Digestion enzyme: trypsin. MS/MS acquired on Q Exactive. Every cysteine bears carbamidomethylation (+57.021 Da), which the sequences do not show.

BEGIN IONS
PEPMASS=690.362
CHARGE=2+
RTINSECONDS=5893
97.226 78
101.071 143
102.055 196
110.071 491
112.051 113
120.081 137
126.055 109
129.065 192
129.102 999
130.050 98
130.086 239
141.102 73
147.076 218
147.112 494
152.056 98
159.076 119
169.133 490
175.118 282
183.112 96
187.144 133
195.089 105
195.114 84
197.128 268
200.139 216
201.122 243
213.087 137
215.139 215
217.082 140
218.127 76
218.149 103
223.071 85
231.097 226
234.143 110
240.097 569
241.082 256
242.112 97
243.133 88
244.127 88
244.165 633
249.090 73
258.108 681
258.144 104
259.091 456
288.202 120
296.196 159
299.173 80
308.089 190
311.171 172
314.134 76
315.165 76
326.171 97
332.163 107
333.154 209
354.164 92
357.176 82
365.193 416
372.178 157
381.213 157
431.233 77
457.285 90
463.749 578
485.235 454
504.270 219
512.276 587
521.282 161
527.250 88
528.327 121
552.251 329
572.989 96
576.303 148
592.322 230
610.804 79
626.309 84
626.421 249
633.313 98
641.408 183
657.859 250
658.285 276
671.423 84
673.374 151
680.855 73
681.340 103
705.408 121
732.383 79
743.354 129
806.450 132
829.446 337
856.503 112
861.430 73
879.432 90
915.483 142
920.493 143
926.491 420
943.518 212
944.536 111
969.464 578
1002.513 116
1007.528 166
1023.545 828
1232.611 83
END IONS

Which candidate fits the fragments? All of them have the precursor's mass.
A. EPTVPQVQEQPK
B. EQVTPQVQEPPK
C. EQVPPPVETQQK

Pick C, EQVPPPVETQQK. Matches among the b and y ions: 2 for A, 6 for B and 10 for C.

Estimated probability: 99%
Peaks accounted for: 129.102 is y1-H2O, 1023.545 is y9, 258.108 is b2, 512.276 is y9++, 463.749 is y8++, 240.097 is b2-H2O, 147.112 is y1, 926.491 is y8, 829.446 is y7, 241.082 is b2-NH3, 130.086 is y1-NH3, 102.055 is a1, 101.071 is immonium Q, 258.144 is y2-NH3, 633.313 is y5, 326.171 is internal PVE, 357.176 is b3, 732.383 is y6